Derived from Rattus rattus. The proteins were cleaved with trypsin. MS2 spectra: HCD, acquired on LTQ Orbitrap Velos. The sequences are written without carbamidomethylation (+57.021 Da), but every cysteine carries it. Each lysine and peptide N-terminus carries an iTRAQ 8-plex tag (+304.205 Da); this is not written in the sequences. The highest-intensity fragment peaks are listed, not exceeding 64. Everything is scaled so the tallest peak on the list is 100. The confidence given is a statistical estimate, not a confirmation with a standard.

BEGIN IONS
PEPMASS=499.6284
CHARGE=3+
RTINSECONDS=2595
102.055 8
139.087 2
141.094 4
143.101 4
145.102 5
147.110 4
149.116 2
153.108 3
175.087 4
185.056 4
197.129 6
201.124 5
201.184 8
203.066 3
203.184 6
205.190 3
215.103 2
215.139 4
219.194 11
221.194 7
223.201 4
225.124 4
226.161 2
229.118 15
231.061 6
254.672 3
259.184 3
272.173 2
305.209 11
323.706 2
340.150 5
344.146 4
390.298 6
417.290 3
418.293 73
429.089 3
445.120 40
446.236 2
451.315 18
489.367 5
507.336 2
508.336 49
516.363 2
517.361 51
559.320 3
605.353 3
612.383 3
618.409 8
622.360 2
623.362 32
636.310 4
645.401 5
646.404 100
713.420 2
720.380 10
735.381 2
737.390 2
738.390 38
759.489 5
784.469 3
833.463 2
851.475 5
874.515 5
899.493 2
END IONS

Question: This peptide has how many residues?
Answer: Residue count: 8.

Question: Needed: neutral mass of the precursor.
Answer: It comes to 1495.863 Da, via (m/z − 1.00728) × 3.

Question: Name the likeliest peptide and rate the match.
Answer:
1. LVEIDN[+0.9840]GK | 99%

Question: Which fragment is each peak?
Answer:
- E immonium, 102.055
- internal VE-28, 201.124
- internal DN[+0.9840]-28, 203.066
- y1^2+, 226.161
- internal VE, 229.118
- internal DN[+0.9840], 231.061
- y2^2+, 254.672
- intact tag, 305.209
- internal IDN[+0.9840], 344.146
- a1, 390.298
- b1, 418.293
- y1, 451.315
- a2, 489.367
- y2, 508.336
- b2, 517.361
- y3-18, 605.353
- a3, 618.409
- y3, 623.362
- b3, 646.404
- y4-18, 720.380
- y4, 738.390
- b4, 759.489
- y5-18, 833.463
- y5, 851.475
- b5, 874.515

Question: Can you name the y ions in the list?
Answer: y1, y2, y3, y4 and y5.

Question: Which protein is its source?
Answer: Prelamin-A/C (Lmna, P48679, Rattus norvegicus), residues 226 to 233; number of other genes with the same peptide: 1.

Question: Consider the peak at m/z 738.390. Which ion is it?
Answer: m/z 738.390: y4, the last 4 residues (DNGK), charge 1+.

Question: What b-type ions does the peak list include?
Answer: b1, b2, b3, b4 and b5.